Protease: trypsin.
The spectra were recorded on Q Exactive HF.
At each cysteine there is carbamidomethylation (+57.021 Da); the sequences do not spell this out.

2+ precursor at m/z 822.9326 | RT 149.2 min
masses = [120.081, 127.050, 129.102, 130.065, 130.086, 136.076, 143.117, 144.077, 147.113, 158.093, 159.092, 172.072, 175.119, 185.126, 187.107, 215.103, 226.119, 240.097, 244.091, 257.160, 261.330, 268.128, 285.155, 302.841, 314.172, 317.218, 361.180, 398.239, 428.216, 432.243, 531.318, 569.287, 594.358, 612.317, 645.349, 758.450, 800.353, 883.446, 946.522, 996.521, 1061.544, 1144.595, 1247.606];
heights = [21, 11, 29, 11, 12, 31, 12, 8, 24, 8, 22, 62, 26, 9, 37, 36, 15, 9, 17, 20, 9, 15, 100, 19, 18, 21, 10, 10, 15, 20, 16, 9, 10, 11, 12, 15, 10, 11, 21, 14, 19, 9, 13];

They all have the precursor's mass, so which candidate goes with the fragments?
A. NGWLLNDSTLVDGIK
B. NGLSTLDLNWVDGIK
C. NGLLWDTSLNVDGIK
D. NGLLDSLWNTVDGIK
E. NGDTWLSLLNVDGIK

Answer: C

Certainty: 99%
Annotation:
147.11	y1
317.22	y3
432.24	y4
531.32	y5
645.35	y6
758.45	y7
946.52	y9
1061.54	y10
1247.61	y11
172.07	b2
285.16	b3
398.24	b4
129.10	y1-H2O
130.09	y1-NH3
268.13	b3-NH3
144.08	a2
257.16	a3
187.11	int. VD-CO
215.10	int. VD
159.09	immonium W